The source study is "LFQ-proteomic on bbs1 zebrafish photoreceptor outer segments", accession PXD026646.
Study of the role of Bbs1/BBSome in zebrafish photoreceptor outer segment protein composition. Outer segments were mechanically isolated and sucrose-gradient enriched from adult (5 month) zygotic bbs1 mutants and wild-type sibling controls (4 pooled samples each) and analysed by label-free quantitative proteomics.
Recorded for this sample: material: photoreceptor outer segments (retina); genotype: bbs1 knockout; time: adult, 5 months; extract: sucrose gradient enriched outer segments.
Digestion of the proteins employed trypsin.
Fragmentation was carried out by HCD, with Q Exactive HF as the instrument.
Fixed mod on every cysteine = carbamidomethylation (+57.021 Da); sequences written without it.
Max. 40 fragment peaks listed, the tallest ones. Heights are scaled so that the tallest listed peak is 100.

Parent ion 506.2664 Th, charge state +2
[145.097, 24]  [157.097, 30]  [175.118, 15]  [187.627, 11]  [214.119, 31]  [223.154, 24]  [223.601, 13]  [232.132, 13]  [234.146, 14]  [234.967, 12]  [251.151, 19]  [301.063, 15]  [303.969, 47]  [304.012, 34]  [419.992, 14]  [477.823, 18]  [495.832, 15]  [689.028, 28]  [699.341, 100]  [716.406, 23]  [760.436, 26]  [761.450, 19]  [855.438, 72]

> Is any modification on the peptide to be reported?
None.

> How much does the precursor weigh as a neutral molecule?
1010.518 Da; that is (m/z − 1.00728) times 2.

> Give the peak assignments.
y1 +R 175.12 | y5 699.34 | y7 +GV 855.44 | b2 +GV 157.10 | b3 +G 214.12

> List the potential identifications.
GVGVFETFR
Confidence: 0.98

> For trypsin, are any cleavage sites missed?
Count: 0.

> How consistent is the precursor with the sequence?
Taking 506.2665 as the calculated m/z, the error equals -0.3 ppm.

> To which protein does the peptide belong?
Lysosome membrane protein 2c (scarb2c, A0AB13A953), residues 165 to 173.